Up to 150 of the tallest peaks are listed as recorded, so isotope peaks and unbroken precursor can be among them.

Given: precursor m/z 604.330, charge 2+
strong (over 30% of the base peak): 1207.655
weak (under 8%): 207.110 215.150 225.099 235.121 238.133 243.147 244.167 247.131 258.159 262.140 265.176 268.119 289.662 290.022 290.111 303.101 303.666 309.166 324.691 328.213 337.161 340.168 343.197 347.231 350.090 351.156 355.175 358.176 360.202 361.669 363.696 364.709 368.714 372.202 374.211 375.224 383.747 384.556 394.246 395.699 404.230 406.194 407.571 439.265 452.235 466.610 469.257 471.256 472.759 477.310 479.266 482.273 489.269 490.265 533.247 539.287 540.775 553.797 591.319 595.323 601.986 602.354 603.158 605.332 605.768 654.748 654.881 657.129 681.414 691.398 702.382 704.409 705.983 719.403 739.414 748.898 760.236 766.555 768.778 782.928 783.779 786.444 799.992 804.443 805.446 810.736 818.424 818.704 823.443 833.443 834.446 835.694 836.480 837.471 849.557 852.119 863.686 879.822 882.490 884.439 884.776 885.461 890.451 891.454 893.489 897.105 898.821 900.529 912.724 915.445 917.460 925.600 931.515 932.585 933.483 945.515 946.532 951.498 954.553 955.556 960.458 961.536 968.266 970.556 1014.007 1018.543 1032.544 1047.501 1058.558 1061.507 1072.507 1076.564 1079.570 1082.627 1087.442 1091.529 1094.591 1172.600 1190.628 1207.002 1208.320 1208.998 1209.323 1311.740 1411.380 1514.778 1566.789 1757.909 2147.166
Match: TRNPHLNKDL, 60%; alternatively LFRAETSRDL, 10%
Ion assignments, taking the likeliest candidate: 1207.655 precursor+, 1076.564 b9+, 961.536 b8+, 595.323 precursor-H2O++, 1058.558 b9-H2O+, 833.443 b7+, 602.354 y5+, 719.403 b6+, 691.398 a6+, 489.269 y4+, 739.414 y6+, 469.257 b4+, 375.224 y3+, 834.446 b7+ iso1, 553.797 y9++, 471.256 y4-H2O+, 933.483 y8-NH3+, 372.202 b3+, 258.159 b2+, 360.202 b6++, 472.759 b8-NH3++, 702.382 b6-NH3+, 452.235 b4-NH3+, 490.265 y4+ iso1, 805.446 a7+, 355.175 b3-NH3+, 836.480 y7+, 818.424 y7-H2O+, 247.131 y2+, 303.666 b5++

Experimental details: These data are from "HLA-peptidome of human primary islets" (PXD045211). The sample was taken from Homo sapiens. Sample conditions: material: pancreatic islets; clinical group: non-diabetic donor; treatment: none (untreated); extract: HLA class I-bound peptides (W6/32 immunoprecipitation). The peptides under study were measured in the absence of a protease digestion step. These spectra were measured on timsTOF SCP.